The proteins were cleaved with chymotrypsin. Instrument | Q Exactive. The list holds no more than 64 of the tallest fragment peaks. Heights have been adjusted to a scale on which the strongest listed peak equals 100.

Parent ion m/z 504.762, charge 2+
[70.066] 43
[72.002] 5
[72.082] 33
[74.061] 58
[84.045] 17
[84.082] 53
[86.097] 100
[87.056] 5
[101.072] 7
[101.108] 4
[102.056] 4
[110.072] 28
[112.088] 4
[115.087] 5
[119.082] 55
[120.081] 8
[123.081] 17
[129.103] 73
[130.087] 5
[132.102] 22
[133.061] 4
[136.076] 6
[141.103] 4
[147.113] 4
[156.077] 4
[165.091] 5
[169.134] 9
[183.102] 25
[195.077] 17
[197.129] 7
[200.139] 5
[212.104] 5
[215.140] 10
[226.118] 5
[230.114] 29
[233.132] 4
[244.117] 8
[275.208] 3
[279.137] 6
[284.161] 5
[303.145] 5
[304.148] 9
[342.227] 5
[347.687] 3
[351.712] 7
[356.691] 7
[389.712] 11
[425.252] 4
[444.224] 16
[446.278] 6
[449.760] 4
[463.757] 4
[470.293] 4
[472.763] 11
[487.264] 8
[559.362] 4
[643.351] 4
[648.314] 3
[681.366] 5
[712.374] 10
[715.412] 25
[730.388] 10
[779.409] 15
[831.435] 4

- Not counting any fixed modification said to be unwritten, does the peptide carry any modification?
  Yes. To report: oxidation on M8.

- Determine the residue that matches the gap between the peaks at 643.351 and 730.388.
  That is a gap of 87.037, so it matches serine (S) (residue mass 87.032).

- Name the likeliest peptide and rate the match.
  1) TQTRVGSM(ox)L: 0.99

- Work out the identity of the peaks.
  132.102 is y1, 279.137 is y2, 779.409 is y7, 230.114 is b2, 487.264 is b4, 643.351 is b6, 730.388 is b7, 215.140 is y2-CH4SO, 715.412 is y7-CH4SO, 212.104 is b2-H2O, 712.374 is b7-H2O, 356.691 is b7-H2O++, 74.061 is a1, 472.763 is parent-CH4SO++, 72.082 is imm(V), 84.045 is imm(Q-NH3), 86.097 is imm(L/I), 101.072 is imm(Q), 112.088 is imm(R-NH3)

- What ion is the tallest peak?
  At m/z 86.097 the ion is imm(L/I), which denotes the immonium ion of leucine or isoleucine.

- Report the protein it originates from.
  Glutamate-1-semialdehyde 2,1-aminomutase (hemL, A0A0K2GJ57), residues 349 to 357.

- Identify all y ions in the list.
  y1, y2 and y7.

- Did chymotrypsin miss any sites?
  None present.